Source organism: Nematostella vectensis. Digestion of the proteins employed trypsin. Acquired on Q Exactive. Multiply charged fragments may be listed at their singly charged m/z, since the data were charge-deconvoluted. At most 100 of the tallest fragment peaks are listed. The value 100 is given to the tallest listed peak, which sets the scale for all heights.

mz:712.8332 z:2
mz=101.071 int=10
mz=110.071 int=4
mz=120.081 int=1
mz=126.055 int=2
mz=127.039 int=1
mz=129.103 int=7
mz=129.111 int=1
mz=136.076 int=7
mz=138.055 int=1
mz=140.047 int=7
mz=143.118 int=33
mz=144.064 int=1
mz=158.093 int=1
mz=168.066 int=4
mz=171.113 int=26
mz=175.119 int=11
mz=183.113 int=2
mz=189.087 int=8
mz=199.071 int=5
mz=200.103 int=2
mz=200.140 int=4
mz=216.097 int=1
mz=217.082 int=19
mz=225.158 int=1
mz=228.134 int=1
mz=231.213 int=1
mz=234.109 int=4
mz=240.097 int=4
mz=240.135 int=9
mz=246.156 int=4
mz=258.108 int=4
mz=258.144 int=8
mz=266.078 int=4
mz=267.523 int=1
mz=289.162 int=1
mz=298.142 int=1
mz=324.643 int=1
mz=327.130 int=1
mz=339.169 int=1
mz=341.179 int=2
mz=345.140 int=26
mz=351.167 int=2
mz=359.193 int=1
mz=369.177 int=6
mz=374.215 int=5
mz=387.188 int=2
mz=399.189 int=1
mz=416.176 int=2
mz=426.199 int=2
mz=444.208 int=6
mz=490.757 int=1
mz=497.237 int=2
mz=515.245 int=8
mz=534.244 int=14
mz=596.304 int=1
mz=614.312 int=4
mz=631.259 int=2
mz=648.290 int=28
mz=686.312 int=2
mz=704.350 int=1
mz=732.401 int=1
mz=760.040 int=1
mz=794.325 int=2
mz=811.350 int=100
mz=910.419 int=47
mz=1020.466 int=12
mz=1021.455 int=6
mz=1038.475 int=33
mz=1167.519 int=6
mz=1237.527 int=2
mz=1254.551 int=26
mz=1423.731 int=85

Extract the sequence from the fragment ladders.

For the precursor at m/z 712.8332 in charge state 2+, the neutral mass is 1423.652 Da.

Start at 19.018 (water plus a proton) and follow the y series from the C-terminus:
y1 175.119: +156.101 = R
y2 246.156: +71.037 = A
y3 374.215: +128.059 = Q
y4 534.244: +160.029 = C(+57.02)
y5 648.290: +114.046 = N
y6 811.350: +163.060 = Y
y7 910.419: +99.069 = V
y8 1038.475: +128.056 = Q
y9 1167.519: +129.044 = E
y10 1254.551: +87.032 = S
Last y -> MH+ (whole peptide): 170.11 = a gap, perhaps A + V, or G + L/I

With a proton (1.007) as the starting point, the b ladder from the N-terminus reads:
b2 171.113: +170.106 = a gap, perhaps A + V, or G + L/I
b3 258.144: +87.031 = S
b4 387.188: +129.044 = E
b5 515.245: +128.057 = Q
b6 614.312: +99.067 = V

So far the sequence reads [170.106]SEQVYNC[Carbamidomethyl]QAR, with masses in place of the unread parts.

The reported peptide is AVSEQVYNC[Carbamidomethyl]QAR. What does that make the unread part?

Gap 170.106 -> AV (170.106)
Total: 1423.651 Da calculated, 1423.652 Da from the precursor.

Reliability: 99%
Annotation: {"811.350": "y6", "910.419": "y7", "1038.475": "y8", "143.118": "a2", "648.290": "y5", "171.113": "b2", "1254.551": "y10", "345.140": "int. SEQ", "217.082": "int. SE", "534.244": "y4", "175.119": "y1", "101.071": "imm(Q)", "240.135": "b3-H2O", "258.144": "b3", "189.087": "int. SE-CO", "515.245": "b5", "136.076": "imm(Y)", "444.208": "int. VSEQ", "1021.455": "y8-NH3", "369.177": "b4-H2O", "1167.519": "y9", "199.071": "int. SE-H2O", "374.215": "y3", "258.108": "int. EQ", "614.312": "b6", "246.156": "y2", "200.140": "int. QV-CO", "240.097": "int. EQ-H2O", "794.325": "y6-NH3", "497.237": "b5-H2O", "200.103": "int. QA", "631.259": "y5-NH3", "387.188": "b4", "1237.527": "y10-NH3", "158.093": "y1-NH3", "228.134": "int. QV", "327.130": "int. SEQ-H2O", "359.193": "a4", "596.304": "b6-H2O"}